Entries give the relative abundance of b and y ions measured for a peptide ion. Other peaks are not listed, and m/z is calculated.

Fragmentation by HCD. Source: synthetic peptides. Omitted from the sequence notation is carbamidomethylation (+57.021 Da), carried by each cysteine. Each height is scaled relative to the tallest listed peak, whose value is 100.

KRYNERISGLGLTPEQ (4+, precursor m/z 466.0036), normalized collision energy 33
(147.076,67) = y1
(276.119,2) = y2
(285.203,1) = b2
(373.172,11) = y3
(424.230,1) = b6++
(425.570,5) = b11+++
(463.265,1) = b12+++
(474.219,1) = y4
(496.948,17) = b13+++
(552.799,8) = b9++
(609.341,10) = b10++
(637.852,100) = b11++
(691.352,1) = b5
(694.394,63) = b12++
(744.918,30) = b13++

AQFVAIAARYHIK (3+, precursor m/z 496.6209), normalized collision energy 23
(147.113,2) = y1
(200.103,27) = b2
(260.197,1) = y2
(347.171,4) = b3
(429.751,1) = y7++
(486.293,3) = y8++
(521.811,10) = y9++
(571.346,20) = y10++
(644.880,100) = y11++
(701.398,3) = b7
(708.909,2) = y12++

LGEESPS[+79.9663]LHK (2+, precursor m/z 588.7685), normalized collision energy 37
(147.113,27) = y1
(171.113,100) = b2
(284.172,85) = y2
(300.155,50) = b3
(331.157,4) = y5++
(397.256,47) = y3
(429.198,9) = b4
(516.230,4) = b5
(532.226,2) = y9++
(564.254,7) = y4
(661.307,12) = y5
(748.339,19) = y6
(877.382,5) = y7
(1063.446,17) = y9

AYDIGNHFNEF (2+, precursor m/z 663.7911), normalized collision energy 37
(166.086,67) = y1
(235.108,80) = b2
(295.129,3) = y2
(350.135,100) = b3
(409.172,3) = y3
(556.240,2) = y4
(634.283,3) = b6
(693.299,21) = y5
(771.342,11) = b7
(864.363,11) = y7
(918.410,6) = b8
(977.448,5) = y8
(1032.453,7) = b9
(1092.474,9) = y9

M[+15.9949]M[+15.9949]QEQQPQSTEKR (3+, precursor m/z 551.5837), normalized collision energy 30
(175.119,7) = y1
(267.156,3) = y4++
(295.078,17) = b2
(303.214,20) = y2
(423.137,11) = b3
(423.227,80) = y7++
(533.304,11) = y4
(551.286,23) = y9++
(552.179,22) = b4
(615.807,20) = y10++
(620.336,49) = y5
(679.837,21) = y11++
(748.395,18) = y6
(753.354,5) = y12++
(808.296,26) = b6
(845.448,100) = y7

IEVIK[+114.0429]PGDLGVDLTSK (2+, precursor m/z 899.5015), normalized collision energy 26
(147.113,1) = y1
(234.145,1) = y2
(243.134,8) = b2
(335.193,2) = y3
(342.202,20) = b3
(448.277,1) = y4
(455.286,13) = b4
(563.304,2) = y5
(672.362,17) = y12++
(697.424,33) = b5
(719.393,2) = y7
(728.904,8) = y13++
(778.438,9) = y14++
(832.477,4) = y8
(842.959,4) = y15++
(947.504,2) = y9
(1004.526,4) = y10
(1079.609,1) = b9
(1101.579,100) = y11
(1343.717,15) = y12
(1456.801,2) = y13
(1555.869,1) = y14

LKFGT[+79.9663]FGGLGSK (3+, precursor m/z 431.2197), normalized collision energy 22
(147.113,16) = y1
(202.629,7) = y4++
(231.140,8) = y5++
(234.145,4) = y2
(242.186,14) = b2
(259.650,14) = y6++
(291.166,49) = y3
(333.184,11) = y7++
(389.255,2) = b3
(404.250,16) = y4
(461.272,41) = y5
(518.293,100) = y6
(525.736,29) = y10++
(589.784,35) = y11++
(665.362,12) = y7